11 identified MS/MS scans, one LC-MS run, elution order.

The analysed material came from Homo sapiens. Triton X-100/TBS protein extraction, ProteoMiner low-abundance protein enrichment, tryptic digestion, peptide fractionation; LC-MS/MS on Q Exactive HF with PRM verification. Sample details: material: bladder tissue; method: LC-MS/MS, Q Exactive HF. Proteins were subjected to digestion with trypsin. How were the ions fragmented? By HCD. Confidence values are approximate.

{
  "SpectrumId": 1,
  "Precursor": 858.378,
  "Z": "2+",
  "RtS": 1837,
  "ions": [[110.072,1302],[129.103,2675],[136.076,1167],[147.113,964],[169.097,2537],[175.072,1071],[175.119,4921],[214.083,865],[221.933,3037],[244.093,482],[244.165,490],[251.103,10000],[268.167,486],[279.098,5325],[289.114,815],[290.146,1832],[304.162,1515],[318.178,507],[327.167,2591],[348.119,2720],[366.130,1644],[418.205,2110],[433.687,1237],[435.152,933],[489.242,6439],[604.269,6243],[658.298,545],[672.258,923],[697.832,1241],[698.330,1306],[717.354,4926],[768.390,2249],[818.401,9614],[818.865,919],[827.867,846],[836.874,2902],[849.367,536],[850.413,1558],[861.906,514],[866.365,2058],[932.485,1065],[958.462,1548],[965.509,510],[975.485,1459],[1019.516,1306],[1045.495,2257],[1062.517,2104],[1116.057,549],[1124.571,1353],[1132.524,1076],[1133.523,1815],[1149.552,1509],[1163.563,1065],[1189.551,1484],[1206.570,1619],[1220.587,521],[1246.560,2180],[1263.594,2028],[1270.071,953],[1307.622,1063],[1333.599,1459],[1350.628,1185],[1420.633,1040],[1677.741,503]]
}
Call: DYSSGGSSR[Deamidated]TLDAQDR
Estimated probability: 0.99
Mods: citrullination on R9 | Explained intensity: 65% | Taxon: Homo sapiens
Matched peaks: imm(Y) = 136.076, int(SS) = 175.072, y1 = 175.119, int(QD) = 244.093, a2 = 251.103, b2 = 279.098, int(SSGG) = 289.114, y2 = 290.146, b3-18 = 348.119, b3 = 366.130, y3 = 418.205, b4-18 = 435.152, y4 = 489.242, y5 = 604.269, y6 = 717.354, y7 = 818.401, p-18^2 = 849.367, y8-17 = 958.462, y8 = 975.485, y9-17 = 1045.495, y9 = 1062.517, y10-17 = 1132.524, y10 = 1149.552, y11-17 = 1189.551, y11 = 1206.570, y12-17 = 1246.560, y12 = 1263.594, y13-17 = 1333.599, y13 = 1350.628, y14-17 = 1420.633

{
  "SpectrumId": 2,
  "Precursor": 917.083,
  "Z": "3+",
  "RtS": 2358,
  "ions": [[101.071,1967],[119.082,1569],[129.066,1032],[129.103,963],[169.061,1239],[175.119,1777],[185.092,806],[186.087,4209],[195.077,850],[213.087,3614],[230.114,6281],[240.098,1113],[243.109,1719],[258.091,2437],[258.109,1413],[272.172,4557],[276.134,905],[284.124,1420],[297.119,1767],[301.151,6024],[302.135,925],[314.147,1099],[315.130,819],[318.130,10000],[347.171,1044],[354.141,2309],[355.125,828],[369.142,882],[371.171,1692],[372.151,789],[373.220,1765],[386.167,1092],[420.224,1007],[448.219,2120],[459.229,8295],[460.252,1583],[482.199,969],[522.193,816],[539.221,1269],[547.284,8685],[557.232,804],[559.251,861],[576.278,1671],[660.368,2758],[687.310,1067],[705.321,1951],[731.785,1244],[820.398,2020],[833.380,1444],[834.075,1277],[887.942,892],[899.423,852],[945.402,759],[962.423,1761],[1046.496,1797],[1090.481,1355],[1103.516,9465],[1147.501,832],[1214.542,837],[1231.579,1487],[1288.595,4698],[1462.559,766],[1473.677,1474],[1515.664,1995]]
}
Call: TQAFQEQEQGQGQGQGEPC[Carbamidomethyl]ISSTPR at M+1
Estimated probability: 0.90
Mods: carbamidomethylation on C19 | Explained intensity: 77% | Taxon: Homo sapiens
Matched peaks: imm(Q) = 101.071, y1 = 175.119, int(QG) = 186.087, b2-17 = 213.087, b2 = 230.114, int(QE-18) = 240.098, int(GQG) = 243.109, int(PC[Carbamidomethyl]) = 258.091, int(QE) = 258.109, y2 = 272.172, int(FQ) = 276.134, b3-17 = 284.124, int(EQG-18) = 297.119, b3 = 301.151, int(QGQ) = 314.147, int(EQG) = 315.130, int(QAF) = 347.171, int(QGQG) = 371.171, int(GQGE) = 372.151, y3 = 373.220, int(QEQ) = 386.167, a4 = 420.224, b4 = 448.219, y8^2 = 459.229, y4 = 460.252, y5 = 547.284, b5-17 = 559.251, b5 = 576.278, y6 = 660.368, b6-18 = 687.310, b6 = 705.321, y7 = 820.398, b7 = 833.380, b8-17 = 945.402, b8 = 962.423, y9 = 1046.496, b9 = 1090.481, y10 = 1103.516, b10 = 1147.501, y11-17 = 1214.542, y11 = 1231.579, y12 = 1288.595, y14 = 1473.677

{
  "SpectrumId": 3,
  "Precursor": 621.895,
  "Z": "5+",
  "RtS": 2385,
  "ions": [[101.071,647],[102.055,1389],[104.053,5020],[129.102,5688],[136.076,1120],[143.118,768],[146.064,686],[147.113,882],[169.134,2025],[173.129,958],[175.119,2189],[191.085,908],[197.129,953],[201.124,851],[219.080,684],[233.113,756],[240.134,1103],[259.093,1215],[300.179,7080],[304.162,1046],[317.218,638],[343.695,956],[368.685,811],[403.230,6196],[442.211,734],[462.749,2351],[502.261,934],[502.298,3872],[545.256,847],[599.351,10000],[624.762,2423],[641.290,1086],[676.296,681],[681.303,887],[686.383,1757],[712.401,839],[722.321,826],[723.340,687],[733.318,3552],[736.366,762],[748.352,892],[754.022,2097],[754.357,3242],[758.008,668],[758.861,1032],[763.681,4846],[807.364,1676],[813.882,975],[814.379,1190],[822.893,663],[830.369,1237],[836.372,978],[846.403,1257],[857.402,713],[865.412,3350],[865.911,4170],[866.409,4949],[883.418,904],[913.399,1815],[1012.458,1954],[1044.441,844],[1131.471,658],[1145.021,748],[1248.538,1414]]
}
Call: KAEESMGIGSEEKPGTGRDEAEMSPVVER
Estimated probability: 0.99
Mods: none | Explained intensity: 67% | Taxon: Homo sapiens
Matched peaks: imm(E) = 102.055, imm(M) = 104.053, int(PV-28) = 169.134, y1 = 175.119, int(SM-28) = 191.085, int(PV) = 197.129, int(SM) = 219.080, int(EE) = 259.093, y5^2 = 300.179, y2 = 304.162, y6^2 = 343.695, y3 = 403.230, y4 = 502.298, b5 = 545.256, y5 = 599.351, b6 = 676.296, y6 = 686.383, b7 = 733.318, y21^3 = 754.022, y21^3 iso1 = 754.357, b22^3 = 763.681, b23^3 = 807.364, b24^3 = 836.372, b8 = 846.403, y16^2 = 865.412, y16^2 iso1 = 865.911, y16^2 iso2 = 866.409, y25^3 = 883.418, b22^2 = 1145.021, b12 = 1248.538

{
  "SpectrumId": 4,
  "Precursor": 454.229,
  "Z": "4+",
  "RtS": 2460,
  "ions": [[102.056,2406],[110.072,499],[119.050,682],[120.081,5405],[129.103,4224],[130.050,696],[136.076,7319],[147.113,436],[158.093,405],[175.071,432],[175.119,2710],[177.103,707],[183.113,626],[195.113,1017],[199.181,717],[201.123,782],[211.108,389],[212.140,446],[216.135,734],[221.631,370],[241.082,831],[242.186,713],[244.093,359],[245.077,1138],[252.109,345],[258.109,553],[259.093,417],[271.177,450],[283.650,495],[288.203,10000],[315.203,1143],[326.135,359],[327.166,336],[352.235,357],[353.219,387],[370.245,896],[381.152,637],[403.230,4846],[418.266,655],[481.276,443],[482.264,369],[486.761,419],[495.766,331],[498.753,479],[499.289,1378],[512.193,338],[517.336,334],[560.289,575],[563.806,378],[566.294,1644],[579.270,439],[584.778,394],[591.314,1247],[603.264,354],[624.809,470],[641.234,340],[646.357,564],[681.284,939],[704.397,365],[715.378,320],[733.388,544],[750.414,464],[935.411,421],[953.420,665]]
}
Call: KLQEFSKEEEYDIR
Estimated probability: 0.99
Mods: none | Explained intensity: 68%
Matched peaks: imm(E) = 102.056, imm(F) = 120.081, imm(Y) = 136.076, y1-17 = 158.093, y1 = 175.119, int(SK) = 216.135, int(EE-18) = 241.082, b2 = 242.186, int(QE) = 258.109, int(EE) = 259.093, y2-17 = 271.177, y4^2 = 283.650, y2 = 288.203, b3-18 = 352.235, b3-17 = 353.219, b3 = 370.245, y3 = 403.230, b4-18 = 481.276, b4-17 = 482.264, b8-18^2 = 486.761, b8^2 = 495.766, b4 = 499.289, b9^2 = 560.289, y4 = 566.294, y9^2 = 584.778, b10^2 = 624.809, b5 = 646.357, b6-18 = 715.378, b6 = 733.388, y7-18 = 935.411, y7 = 953.420

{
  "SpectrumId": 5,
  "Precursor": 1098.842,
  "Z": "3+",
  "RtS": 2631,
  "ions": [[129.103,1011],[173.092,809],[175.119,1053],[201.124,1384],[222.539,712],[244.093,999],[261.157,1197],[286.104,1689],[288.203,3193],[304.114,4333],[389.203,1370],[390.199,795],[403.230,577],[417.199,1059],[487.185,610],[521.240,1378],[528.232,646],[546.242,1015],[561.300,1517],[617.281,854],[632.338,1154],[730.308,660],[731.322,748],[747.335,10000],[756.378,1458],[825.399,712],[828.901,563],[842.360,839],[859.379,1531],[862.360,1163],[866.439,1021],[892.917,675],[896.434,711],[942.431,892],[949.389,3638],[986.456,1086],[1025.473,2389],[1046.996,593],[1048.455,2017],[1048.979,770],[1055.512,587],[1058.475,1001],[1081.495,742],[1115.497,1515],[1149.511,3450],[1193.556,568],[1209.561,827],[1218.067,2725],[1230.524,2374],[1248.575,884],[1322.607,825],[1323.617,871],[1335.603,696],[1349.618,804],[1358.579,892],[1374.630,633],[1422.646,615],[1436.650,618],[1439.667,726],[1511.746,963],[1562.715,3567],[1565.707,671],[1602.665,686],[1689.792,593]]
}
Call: TSDIEANQPLETNKENSSSVTVSDPEMENK at M+1
Estimated probability: 0.90
Mods: none | Explained intensity: 59% | Taxon: Homo sapiens
Matched peaks: y1-18 = 129.103, int(VT) = 201.124, int(EN) = 244.093, y2 = 261.157, b3-18 = 286.104, b3 = 304.114, a4 = 389.203, y3 = 390.199, b4 = 417.199, int(PEME) = 487.185, y4 = 521.240, b5-18 = 528.232, b5 = 546.242, b6 = 617.281, y6-17 = 730.308, b7 = 731.322, y6 = 747.335, b8-17 = 842.360, b8 = 859.379, y7 = 862.360, b16^2 = 892.917, y8 = 949.389, y9 = 1048.455, y10 = 1149.511, y22-17^2 = 1209.561, y22^2 = 1218.067, y11 = 1248.575, b25^2 = 1322.607, y12 = 1335.603, y25^2 = 1374.630, y13 = 1422.646, b29-17^2 = 1565.707

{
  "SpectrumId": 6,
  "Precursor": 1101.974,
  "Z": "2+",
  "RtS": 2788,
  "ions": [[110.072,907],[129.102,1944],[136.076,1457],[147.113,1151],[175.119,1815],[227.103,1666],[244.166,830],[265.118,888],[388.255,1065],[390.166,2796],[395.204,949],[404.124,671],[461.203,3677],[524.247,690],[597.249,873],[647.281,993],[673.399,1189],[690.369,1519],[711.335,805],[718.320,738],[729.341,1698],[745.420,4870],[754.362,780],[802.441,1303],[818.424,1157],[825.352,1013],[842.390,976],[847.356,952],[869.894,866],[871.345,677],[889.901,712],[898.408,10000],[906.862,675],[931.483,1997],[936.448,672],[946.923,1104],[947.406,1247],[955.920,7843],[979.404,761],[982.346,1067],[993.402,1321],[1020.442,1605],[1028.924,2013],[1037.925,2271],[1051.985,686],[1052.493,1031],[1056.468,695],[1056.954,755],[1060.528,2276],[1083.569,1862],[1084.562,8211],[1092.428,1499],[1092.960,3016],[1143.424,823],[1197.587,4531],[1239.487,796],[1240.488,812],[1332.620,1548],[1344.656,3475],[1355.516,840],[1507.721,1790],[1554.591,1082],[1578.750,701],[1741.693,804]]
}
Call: YEN[Deamidated]GC[Carbamidomethyl]AYFHEEEREGLAK
Estimated probability: 0.99
Mods: deamidation on N3 and carbamidomethylation on C5 | Explained intensity: 51%
Matched peaks: imm(H) = 110.072, y1-18 = 129.102, imm(Y) = 136.076, y1 = 147.113, a2 = 265.118, y4 = 388.255, int(N[Deamidated]GC[Carbamidomethyl]A) = 404.124, y6 = 673.399, y12^2 = 754.362, y7 = 802.441, y14^2 = 869.894, y15-17^2 = 889.901, y15^2 = 898.408, y8 = 931.483, y16-18^2 = 946.923, y16-17^2 = 947.406, y16^2 = 955.920, b16^2 = 993.402, y17^2 = 1020.442, b17^2 = 1028.924, y9 = 1060.528, p-18^2 = 1092.960, b9 = 1143.424, y10 = 1197.587, y11 = 1344.656, y12 = 1507.721, y13 = 1578.750

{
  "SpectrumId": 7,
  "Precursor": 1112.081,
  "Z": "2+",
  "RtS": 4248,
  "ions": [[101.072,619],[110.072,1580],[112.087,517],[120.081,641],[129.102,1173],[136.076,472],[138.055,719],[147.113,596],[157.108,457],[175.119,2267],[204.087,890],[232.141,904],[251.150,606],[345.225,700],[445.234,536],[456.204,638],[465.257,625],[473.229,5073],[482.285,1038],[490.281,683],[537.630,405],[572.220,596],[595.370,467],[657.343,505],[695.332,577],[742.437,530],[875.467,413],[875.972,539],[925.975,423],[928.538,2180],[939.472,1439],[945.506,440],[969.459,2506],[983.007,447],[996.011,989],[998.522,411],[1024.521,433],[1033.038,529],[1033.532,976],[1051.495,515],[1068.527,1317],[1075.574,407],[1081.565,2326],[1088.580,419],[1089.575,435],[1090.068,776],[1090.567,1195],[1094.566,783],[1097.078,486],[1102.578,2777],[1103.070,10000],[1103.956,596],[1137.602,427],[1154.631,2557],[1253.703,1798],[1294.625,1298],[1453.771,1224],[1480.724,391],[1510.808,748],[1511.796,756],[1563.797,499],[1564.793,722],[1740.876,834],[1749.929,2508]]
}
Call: MGQRPAAGAEVPESVFLHLGR at M+1
Estimated probability: 0.90
Mods: none | Explained intensity: 74% | Taxon: Homo sapiens
Matched peaks: imm(Q) = 101.072, imm(H) = 110.072, imm(R-17) = 112.087, imm(F) = 120.081, y1-18 = 157.108, y1 = 175.119, y2 = 232.141, int(LH) = 251.150, y3 = 345.225, a4 = 445.234, b4-17 = 456.204, y4-17 = 465.257, b4 = 473.229, y4 = 482.285, y5 = 595.370, b7-17 = 695.332, y6 = 742.437, y17^2 = 875.467, y17^2 iso1 = 875.972, y8 = 928.538, b18^2 = 939.472, b10 = 969.459, b19^2 = 996.011, b20^2 = 1024.521, b11-17 = 1051.495, b11 = 1068.527, p-18^2 = 1102.578, p-17^2 = 1103.070, y10-17 = 1137.602, y10 = 1154.631, y11 = 1253.703, b13 = 1294.625, y13 = 1453.771, b15 = 1480.724, y14 = 1510.808, b17 = 1740.876, y17 = 1749.929

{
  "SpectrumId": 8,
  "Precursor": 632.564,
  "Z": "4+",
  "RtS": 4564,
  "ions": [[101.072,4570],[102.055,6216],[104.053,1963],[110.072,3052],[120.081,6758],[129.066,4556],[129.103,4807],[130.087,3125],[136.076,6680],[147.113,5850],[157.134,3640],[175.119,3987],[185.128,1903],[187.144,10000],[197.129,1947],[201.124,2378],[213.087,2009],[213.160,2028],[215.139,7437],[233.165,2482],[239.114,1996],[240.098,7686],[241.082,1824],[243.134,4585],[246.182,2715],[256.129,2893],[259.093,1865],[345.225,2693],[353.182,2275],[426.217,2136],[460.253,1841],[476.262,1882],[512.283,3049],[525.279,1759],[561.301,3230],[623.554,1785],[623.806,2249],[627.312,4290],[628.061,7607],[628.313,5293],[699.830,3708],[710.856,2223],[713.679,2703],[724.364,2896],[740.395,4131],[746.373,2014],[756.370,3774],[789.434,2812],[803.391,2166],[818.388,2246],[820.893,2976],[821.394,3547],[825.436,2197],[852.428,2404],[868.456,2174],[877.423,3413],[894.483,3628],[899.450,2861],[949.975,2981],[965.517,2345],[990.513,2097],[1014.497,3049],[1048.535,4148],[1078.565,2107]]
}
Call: QQLEETSEIRSDLEQLDHEVK at M+1
Estimated probability: 0.90
Mods: none | Explained intensity: 43% | Taxon: Homo sapiens
Matched peaks: a1 = 101.072, imm(E) = 102.055, imm(H) = 110.072, y1-18 = 129.103, y1-17 = 130.087, y1 = 147.113, b2-18 = 239.114, b2-17 = 240.098, y2 = 246.182, b3-17 = 353.182, y7-17^2 = 426.217, y4 = 512.283, y5 = 627.312, p-17^4 = 628.061, p-17^4 iso1 = 628.313, b12-18^2 = 699.830, y6 = 740.395, b13-18^2 = 756.370, b14-18^2 = 820.893, b14-17^2 = 821.394, y7 = 868.456, y15^2 = 899.450, y16^2 = 949.975, y17^2 = 1014.497

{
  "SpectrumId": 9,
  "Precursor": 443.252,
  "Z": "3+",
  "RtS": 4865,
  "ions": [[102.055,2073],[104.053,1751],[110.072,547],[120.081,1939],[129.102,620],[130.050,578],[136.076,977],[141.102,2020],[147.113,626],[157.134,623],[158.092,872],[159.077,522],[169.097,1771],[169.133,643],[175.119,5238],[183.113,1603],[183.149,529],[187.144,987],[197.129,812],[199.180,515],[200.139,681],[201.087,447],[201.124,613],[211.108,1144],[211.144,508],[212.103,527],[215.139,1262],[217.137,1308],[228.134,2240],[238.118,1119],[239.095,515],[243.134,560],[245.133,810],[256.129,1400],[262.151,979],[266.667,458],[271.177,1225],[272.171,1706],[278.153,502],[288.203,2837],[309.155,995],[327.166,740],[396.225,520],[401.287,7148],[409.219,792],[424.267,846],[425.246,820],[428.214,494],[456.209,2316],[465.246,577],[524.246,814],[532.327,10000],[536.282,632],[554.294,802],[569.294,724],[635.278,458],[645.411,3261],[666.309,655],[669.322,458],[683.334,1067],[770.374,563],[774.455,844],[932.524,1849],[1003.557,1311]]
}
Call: LNPASAEIMLLR
Estimated probability: 0.99
Mods: none | Explained intensity: 74% | Taxon: Homo sapiens
Matched peaks: imm(E) = 102.055, imm(M) = 104.053, int(PA-28) = 141.102, y1-17 = 158.092, int(AS) = 159.077, int(PA) = 169.097, y1 = 175.119, a2 = 200.139, int(AE) = 201.087, b2-17 = 211.108, int(NP) = 212.103, int(EI-28) = 215.139, int(IM-28) = 217.137, b2 = 228.134, int(PAS-18) = 238.118, int(EI) = 243.134, int(IM) = 245.133, int(PAS) = 256.129, y4^2 = 266.667, y2-17 = 271.177, y2 = 288.203, int(PASA) = 327.166, b4 = 396.225, y3 = 401.287, int(PASAE) = 456.209, b5-18 = 465.246, y4 = 532.327, b6-18 = 536.282, b6 = 554.294, int(PASAEI) = 569.294, y5 = 645.411, b7-17 = 666.309, b7 = 683.334, y6 = 774.455, y8 = 932.524, y9 = 1003.557

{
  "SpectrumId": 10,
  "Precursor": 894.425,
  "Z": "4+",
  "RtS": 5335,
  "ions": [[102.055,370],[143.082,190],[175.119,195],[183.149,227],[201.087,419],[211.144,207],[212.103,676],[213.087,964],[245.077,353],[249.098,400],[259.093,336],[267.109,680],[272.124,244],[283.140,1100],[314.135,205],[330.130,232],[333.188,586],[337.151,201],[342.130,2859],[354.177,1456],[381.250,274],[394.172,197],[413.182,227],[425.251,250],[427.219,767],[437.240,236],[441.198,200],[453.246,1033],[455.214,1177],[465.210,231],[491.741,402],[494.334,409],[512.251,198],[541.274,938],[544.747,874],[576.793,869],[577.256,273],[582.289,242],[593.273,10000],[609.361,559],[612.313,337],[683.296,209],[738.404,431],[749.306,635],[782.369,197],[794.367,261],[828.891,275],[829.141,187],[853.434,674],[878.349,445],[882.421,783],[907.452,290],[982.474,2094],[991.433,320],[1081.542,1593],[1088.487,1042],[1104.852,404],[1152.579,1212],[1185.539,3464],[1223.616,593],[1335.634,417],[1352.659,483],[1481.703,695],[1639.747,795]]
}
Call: [Acetyl]-LGLGIDEDEVAAEEPNAAVPDEIPPLEGDEDASR
Estimated probability: 0.90
Mods: acetylation on the N-terminus | Explained intensity: 56% | Taxon: Homo sapiens
Matched peaks: imm(E) = 102.055, y1 = 175.119, int(AAE) = 272.124, int(PNA) = 283.140, int(AEE) = 330.130, y3 = 333.188, int(PDE) = 342.130, int(PNAA) = 354.177, int(EIPP) = 437.240, int(VPDE) = 441.198, int(PNAAV) = 453.246, int(PDEI) = 455.214, y10^2 = 544.747, y5 = 577.256, y11^2 = 593.273, y7 = 749.306, y8 = 878.349, y9 = 991.433, y10 = 1088.487, y11 = 1185.539, y15 = 1639.747

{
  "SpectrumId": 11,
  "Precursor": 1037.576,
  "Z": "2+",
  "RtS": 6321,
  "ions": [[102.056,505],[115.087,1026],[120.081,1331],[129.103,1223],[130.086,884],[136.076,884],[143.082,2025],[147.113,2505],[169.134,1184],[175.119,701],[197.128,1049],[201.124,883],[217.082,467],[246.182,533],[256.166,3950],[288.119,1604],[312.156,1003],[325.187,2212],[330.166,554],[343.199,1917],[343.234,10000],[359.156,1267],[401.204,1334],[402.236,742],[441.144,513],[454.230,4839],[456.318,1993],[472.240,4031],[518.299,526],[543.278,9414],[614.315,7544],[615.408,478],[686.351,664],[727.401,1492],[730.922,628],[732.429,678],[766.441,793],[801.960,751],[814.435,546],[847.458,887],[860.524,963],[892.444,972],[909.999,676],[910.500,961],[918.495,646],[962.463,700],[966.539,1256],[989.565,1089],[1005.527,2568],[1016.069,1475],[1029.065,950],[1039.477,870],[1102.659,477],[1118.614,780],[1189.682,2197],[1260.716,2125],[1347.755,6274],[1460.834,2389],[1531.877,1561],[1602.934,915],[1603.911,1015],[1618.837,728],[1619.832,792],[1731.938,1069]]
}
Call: [Carbamyl]-VLSEAAISASLEKFEIPVK
Estimated probability: 0.99
Mods: carbamylation on the N-terminus | Explained intensity: 85% | Taxon: Homo sapiens
Matched peaks: imm(E) = 102.056, a1 = 115.087, imm(F) = 120.081, y1-18 = 129.103, y1-17 = 130.086, b1 = 143.082, y1 = 147.113, int(PV-28) = 169.134, int(PV) = 197.128, int(LS) = 201.124, int(SE) = 217.082, y2 = 246.182, b2 = 256.166, int(SEA) = 288.119, int(LSE-18) = 312.156, b3-18 = 325.187, int(LSE) = 330.166, b3 = 343.199, y3 = 343.234, int(SEAA) = 359.156, int(LSEA) = 401.204, b4-18 = 454.230, y4 = 456.318, b4 = 472.240, int(LEKF) = 518.299, b5 = 543.278, b6 = 614.315, b7 = 727.401, y13^2 = 730.922, y6 = 732.429, y14^2 = 766.441, y15^2 = 801.960, b8 = 814.435, y7 = 860.524, y17^2 = 909.999, y17^2 iso1 = 910.500, y18^2 = 966.539, y8 = 989.565, p-17^2 = 1029.065, y9 = 1102.659, y10 = 1189.682, y11 = 1260.716, y12 = 1347.755, y13 = 1460.834, y14 = 1531.877, b15 = 1618.837, b15 iso1 = 1619.832